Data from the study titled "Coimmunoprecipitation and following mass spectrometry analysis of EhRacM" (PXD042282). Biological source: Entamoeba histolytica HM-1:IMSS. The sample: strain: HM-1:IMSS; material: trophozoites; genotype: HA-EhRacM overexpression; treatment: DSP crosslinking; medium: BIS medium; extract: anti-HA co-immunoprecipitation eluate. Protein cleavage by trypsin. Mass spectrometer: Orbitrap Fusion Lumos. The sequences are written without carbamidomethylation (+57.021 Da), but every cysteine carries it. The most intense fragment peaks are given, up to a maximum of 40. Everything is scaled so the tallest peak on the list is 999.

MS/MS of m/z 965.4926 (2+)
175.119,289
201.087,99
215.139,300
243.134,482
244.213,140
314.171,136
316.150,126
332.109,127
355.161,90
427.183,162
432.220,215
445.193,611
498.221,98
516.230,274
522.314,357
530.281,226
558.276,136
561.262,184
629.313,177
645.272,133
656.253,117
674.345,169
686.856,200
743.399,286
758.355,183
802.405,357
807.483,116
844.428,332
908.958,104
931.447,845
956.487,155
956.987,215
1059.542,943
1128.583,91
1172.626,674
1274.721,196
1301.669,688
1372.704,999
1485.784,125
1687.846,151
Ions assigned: y1 = 175.119, y3 = 432.220, y4 = 561.262, y5 = 674.345, y6 = 802.405, y7 = 931.447, y8 = 1059.542, y9 = 1172.626, y10 = 1301.669, y11 = 1372.704, y11++ = 686.856, y12 = 1485.784, y12++ = 743.399, y14 = 1687.846, y14++ = 844.428, b2 = 243.134, b4 = 445.193, b5 = 558.276, b6 = 629.313, b7 = 758.355, b10 = 1128.583, b4-H2O = 427.183, a2 = 215.139, a5 = 530.281, precursor-H2O++ = 956.487, int. AE = 201.087, int. IAE = 314.171, int. SDI = 316.150, int. ESD = 332.109, precursor-H2O++ M+1 = 956.987
Suggested sequence: LESDIAELKEQLEQER
Confidence: very strong
Calculated monoisotopic mass: 1928.9691 Da; Intensity explained: 86%; Backbone bonds with an ion: 12 of 15; Species: Entamoeba histolytica; Precursor neutral mass: 1928.971 Da; Residues the ladder does not order: L1-E2, S3-D4, Q14-E15